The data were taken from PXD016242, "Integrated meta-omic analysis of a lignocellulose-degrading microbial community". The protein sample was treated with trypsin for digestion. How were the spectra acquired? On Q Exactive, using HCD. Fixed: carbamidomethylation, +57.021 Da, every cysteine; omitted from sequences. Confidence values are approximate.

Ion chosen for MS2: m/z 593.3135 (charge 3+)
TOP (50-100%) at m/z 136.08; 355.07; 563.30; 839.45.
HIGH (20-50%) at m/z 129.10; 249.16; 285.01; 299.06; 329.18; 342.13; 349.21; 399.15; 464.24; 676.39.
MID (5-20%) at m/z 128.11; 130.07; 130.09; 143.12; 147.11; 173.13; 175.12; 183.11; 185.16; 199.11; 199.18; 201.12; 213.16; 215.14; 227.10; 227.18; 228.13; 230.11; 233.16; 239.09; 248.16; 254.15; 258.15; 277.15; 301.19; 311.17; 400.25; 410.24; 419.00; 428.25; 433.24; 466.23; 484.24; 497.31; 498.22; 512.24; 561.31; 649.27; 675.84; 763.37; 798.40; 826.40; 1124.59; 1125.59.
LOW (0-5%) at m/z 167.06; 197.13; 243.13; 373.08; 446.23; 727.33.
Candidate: VTAGVPEDGIYIVN(+0.98)TTK (prob. 99%)
Chemical formula: C79H128N18O28
Precursor mass error: +2.3 ppm
Explained intensity: 67%
Source protein: Pyruvate synthase subunit PorC (porC, F4LRY6)
Protein's organism: Tepidanaerobacter acetatoxydans
Observed mass: 1776.919 Da
Residues whose order the peaks leave open: V1-T2, A3-G4, P6-E7, D8-G9
Annotation:
136.08 → imm Y
563.30 → y5
839.45 → y7
676.39 → y6
249.16 → int(IY-28)
342.13 → int(PED)
464.24 → y4
329.18 → b4
399.15 → int(PEDG)
349.21 → y3
129.10 → y1-18
201.12 → b2
227.10 → int(PE)
147.11 → y1
428.25 → b5
173.13 → a2
277.15 → int(IY)
199.11 → int(PE-28)
400.25 → a5
230.11 → int(TAG)
183.11 → b2-18
248.16 → y2
826.40 → b9
301.19 → a4
675.84 → y12^2+
410.24 → b5-18
512.24 → int(PEDGI)
130.09 → y1-17
798.40 → a9
311.17 → b4-18
185.16 → int(IV-28)
254.15 → b3-18
1125.59 → y10 M+1
213.16 → int(IV)
1124.59 → y10
228.13 → int(AGV)
446.23 → y4-18
197.13 → int(VP)